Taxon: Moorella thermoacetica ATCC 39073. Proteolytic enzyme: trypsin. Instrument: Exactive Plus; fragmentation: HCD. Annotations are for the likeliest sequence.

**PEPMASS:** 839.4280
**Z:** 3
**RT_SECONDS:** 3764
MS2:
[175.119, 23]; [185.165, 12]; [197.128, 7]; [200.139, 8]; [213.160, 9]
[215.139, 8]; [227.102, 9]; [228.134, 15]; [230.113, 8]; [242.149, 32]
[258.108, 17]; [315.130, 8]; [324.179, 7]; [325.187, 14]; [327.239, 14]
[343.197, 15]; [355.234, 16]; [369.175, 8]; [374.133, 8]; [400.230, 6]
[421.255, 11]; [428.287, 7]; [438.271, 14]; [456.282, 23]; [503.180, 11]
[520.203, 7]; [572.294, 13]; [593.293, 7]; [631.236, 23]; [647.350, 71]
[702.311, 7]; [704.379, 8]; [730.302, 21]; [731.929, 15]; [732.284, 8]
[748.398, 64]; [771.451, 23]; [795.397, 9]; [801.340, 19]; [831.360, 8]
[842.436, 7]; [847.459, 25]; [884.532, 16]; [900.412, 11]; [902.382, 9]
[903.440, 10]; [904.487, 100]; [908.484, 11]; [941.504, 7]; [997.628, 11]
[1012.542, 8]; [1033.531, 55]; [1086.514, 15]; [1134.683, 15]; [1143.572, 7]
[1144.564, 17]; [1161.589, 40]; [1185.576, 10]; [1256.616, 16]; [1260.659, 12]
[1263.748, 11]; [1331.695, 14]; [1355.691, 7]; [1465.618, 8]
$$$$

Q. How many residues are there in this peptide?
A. Peptide length = 23 residues.

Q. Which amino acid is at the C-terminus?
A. It is arginine (R).

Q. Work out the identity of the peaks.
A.
175.119: y1+
197.128: int(IT-H2O)
200.139: int(QV-CO)
215.139: int(IT)
227.102: int(PE)
228.134: int(QV)
230.113: int(EQ-CO)
242.149: b3+
258.108: int(EQ)
315.130: int(QEG)
324.179: y5++
327.239: a4+
355.234: b4+
421.255: y3+
428.287: a5+
438.271: b5-H2O+
456.282: b5+
503.180: int(PEM(ox)E)
572.294: y10-H2O++
631.236: int(PEM(ox)EQ)
647.350: y5+
730.302: int(PEM(ox)EQV)
748.398: y6+
847.459: y7+
904.487: y8+
1033.531: y9+
1086.514: b10+
1143.572: y10-H2O+
1144.564: y10-NH3+
1161.589: y10+
1185.576: b11+
1256.616: b12+
1260.659: y11+
1331.695: y12+
1355.691: b13+

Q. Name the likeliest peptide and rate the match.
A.
1) AGLITPEM(ox)EQVAVQEGVTPEFVR | 0.99

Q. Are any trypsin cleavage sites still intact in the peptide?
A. No site was missed.

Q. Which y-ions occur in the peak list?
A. y1, y3, y5, y6, y7, y8, y9, y10, y11 and y12.

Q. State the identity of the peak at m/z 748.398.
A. The peak at m/z 748.398 is assigned to y6+, which represents the last 6 residues (TPEFVR), charge 1+.